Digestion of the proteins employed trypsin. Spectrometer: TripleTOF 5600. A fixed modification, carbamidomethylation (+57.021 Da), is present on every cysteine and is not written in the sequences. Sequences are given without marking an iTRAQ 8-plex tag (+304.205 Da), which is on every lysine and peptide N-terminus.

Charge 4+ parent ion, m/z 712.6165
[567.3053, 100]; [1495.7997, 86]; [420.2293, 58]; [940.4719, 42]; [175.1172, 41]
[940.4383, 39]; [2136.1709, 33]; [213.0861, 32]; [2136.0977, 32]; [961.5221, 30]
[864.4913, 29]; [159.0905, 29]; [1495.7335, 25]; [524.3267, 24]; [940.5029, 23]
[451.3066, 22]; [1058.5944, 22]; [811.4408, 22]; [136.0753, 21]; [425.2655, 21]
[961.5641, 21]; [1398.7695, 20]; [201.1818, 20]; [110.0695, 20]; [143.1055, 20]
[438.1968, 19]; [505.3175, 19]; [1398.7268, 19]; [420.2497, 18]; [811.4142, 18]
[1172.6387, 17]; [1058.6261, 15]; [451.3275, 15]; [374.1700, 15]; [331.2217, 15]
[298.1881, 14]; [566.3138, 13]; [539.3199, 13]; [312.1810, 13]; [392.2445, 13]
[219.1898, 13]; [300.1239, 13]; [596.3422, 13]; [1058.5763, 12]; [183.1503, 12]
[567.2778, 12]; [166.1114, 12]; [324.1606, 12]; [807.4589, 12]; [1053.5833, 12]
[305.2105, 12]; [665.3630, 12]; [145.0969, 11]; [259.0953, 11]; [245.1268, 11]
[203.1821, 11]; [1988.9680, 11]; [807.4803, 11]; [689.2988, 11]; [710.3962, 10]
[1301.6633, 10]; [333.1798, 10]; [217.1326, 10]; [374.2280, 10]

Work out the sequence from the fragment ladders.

The uncharged mass of the precursor at m/z 712.6165 (4+) is 2846.437 Da.

The y ladder begins at 19.018 (water plus a proton) and is read from the C-terminus:
y1 175.1172: +156.0994 = R
y2 312.1810: +137.0638 = H
y3 425.2655: +113.0845 = L/I
y4 524.3267: +99.0612 = V
y5 710.3962: +186.0695 = W
y6 807.4589: +97.0627 = P
y7 864.4913: +57.0324 = G
y9 1058.5944: +194.1031 = maybe P + P
y? 1172.6387: +114.0443 = maybe N, or G + G
y? 1301.6633: +129.0246 = E
y? 1398.7268: +97.0635 = P
Subtract the last y ion from the whole peptide (MH+): 1448.72 = an unresolved gap

b-ion series, N-terminus onward, starting at 1.007 (a proton):
b2 567.3053: +566.2980 = a gap that could be D + F, or M + M, after taking off the terminal +304.21
b4 811.4408: +244.1355 = a gap that could be F + P, or L/I + M
b5 940.4719: +129.0311 = E

Given the precursor mass, the b ion at 940.4719 and the y ion at 1398.7268 break bonds that are 509.25 apart: an unresolved gap

That gives <566.2980><244.1355>E<509.25>PE<114.0443><194.1031>GPWVLHR; these steps do not settle the rest. Leu and Ile weigh the same, so both are written L.

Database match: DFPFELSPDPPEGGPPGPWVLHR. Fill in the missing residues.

566.2980: (itraq8)-DF, 566.301 by calculation
244.1355: PF, 244.121 by calculation
509.25: LSPDP, 509.249 by calculation
114.0443: GG, 114.043 by calculation
194.1031: PP, 194.106 by calculation
Total: 2846.433 Da calculated, 2846.437 Da from the precursor.

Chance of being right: 99%
Explained peaks: 175.1172 = y1; 312.1810 = y2; 425.2655 = y3; 524.3267 = y4; 710.3962 = y5; 807.4589 = y6; 864.4913 = y7; 961.5221 = y8; 1058.5944 = y9; 1172.6387 = y11; 1301.6633 = y12; 1398.7268 = y13; 1495.7997 = y14; 567.3053 = b2; 811.4408 = b4; 940.4719 = b5; 392.2445 = a1; 539.3199 = a2; 213.0861 = int PD; 217.1326 = int FP-CO; 245.1268 = int FP; 374.1700 = int PFE; 438.1968 = int PPEGG; 110.0695 = immonium H; 159.0905 = immonium W; 305.2105 = whole tag